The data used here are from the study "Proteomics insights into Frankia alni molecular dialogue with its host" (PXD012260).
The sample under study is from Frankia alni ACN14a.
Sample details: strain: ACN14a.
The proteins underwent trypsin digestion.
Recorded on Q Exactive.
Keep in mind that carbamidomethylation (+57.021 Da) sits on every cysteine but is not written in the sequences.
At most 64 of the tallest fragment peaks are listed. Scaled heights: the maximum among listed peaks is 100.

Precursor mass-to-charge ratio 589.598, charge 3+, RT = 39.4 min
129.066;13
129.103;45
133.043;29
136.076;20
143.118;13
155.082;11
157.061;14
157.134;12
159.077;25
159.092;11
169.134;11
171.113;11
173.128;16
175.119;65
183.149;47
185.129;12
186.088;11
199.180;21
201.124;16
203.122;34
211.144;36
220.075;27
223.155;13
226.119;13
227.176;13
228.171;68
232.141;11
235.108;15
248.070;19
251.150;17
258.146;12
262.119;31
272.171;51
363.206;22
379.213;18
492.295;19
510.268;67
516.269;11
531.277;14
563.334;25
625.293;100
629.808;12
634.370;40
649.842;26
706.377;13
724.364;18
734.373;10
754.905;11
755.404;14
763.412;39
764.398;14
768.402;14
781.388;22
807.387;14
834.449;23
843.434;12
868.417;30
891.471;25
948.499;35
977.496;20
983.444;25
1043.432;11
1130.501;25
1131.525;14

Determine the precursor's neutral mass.
Computed: 1765.772 Da. Method: (m/z − 1.00728) × 3.

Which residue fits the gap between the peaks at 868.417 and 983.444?
The gap is 115.027, which matches aspartate (D), residue mass 115.027.

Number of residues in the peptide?
15 amino acid residues.

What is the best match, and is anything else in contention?
CSFNKFDSGVDFSTR, very high

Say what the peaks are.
{"625.293": "y5", "510.268": "y4", "175.119": "y1", "868.417": "y8", "133.043": "a1", "220.075": "a2", "983.444": "y9", "781.388": "y7", "248.070": "b2", "724.364": "y6", "629.808": "y11++", "1043.432": "b9"}

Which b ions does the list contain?
b2 and b9.

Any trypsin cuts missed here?
1 missed: after K5.

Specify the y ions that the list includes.
y1, y4, y5, y6, y7, y8, y9 and y11.